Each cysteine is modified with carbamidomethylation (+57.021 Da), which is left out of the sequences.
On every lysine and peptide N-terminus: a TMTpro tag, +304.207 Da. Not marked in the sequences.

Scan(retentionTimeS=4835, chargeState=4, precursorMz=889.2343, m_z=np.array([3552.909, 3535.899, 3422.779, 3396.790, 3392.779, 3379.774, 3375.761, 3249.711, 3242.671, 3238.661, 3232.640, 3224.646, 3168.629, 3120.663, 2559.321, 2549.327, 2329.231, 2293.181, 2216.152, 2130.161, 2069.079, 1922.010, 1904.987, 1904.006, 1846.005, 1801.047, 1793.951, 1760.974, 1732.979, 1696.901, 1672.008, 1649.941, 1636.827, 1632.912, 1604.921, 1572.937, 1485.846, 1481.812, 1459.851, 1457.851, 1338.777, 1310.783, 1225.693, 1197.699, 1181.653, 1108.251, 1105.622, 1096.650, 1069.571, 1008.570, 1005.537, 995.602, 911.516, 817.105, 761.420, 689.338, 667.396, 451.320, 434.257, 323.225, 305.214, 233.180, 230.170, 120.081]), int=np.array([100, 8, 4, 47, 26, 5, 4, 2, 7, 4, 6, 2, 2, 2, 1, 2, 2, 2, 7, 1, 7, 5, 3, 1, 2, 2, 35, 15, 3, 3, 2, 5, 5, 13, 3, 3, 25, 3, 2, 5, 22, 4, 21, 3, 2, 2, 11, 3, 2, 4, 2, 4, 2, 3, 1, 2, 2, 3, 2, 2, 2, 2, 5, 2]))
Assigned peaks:
- 451.320: y1
- 667.396: y3
- 911.516: y5
- 1008.570: y6
- 1105.622: y7
- 1481.812: y10
- 1696.901: y12
- 1793.951: y13
- 1922.010: y14
- 2069.079: y15
- 2216.152: y16
- 2329.231: y17
- 2559.321: y19
- 3120.663: y21
- 434.257: b1
- 995.602: b3
- 1096.650: b4
- 1225.693: b5
- 1338.777: b6
- 1485.846: b7
- 1632.912: b8
- 1760.974: b9
- 817.105: b15+++
- 1904.006: y14-H2O
- 1904.987: y14-NH3
- 1197.699: a5
- 1310.783: a6
- 1457.851: a7
- 1604.921: a8
- 1732.979: a9
- 689.338: int(PSQGYR)
- 120.081: immonium F
- 305.214: tag ion
Possible peptides:
1. EKETEIFFQPSQGYRPPPFSEK, probability 99%
PTMs: only the fixed ones
Calculated mass: 3552.9075 Da
Backbone bonds with an ion: 15 of 21
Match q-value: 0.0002
Neutral mass: 3552.908 Da
Order taken from the database: K2-E3, S11-Q12, G13-R15, P18-F19, S20-E21

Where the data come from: Source species: Rattus norvegicus. Conditions of this sample: material: hippocampus; time: young adult (8 weeks old at start); tmt mix: ethanol gavage and water gavage rats; fraction: 6. Digestion protease: trypsin. The data come from Q Exactive HF.